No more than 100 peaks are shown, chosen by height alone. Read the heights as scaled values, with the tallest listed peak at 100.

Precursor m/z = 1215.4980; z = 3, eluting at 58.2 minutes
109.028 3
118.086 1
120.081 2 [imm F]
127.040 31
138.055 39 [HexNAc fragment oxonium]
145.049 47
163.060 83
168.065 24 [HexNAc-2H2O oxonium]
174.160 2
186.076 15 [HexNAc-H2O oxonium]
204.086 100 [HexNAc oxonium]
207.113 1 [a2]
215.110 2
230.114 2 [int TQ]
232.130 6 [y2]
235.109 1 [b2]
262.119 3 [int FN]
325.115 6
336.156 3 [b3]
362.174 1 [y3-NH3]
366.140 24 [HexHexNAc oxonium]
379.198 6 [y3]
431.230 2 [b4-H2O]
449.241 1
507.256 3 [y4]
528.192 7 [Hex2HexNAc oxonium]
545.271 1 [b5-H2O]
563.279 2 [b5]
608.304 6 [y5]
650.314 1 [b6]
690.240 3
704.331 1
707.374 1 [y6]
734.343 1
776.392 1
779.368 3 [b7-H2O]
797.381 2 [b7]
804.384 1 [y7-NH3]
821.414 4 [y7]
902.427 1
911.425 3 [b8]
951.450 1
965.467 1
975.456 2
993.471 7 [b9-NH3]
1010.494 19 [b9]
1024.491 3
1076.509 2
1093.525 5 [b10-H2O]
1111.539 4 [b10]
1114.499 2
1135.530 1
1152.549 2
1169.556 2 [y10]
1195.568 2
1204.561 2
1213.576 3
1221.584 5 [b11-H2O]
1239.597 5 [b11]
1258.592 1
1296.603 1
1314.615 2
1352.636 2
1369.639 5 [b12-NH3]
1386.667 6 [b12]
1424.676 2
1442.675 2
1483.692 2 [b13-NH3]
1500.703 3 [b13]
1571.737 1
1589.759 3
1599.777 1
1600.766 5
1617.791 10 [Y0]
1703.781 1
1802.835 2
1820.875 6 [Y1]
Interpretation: AYTINSFN(+2026.69)VTQFNV
Estimated confidence: 90%
Modifications: an N-glycan of composition HexNAc2Hex10 on N8; Chemical formula: C150H234N20O83; Calculated mass: 3643.4705 Da; Mass error: +0.5 ppm; Matched intensity: 60%; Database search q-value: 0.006; Order not fixed by the main ion series: A1-Y2

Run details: Protein digestion was performed with trypsin.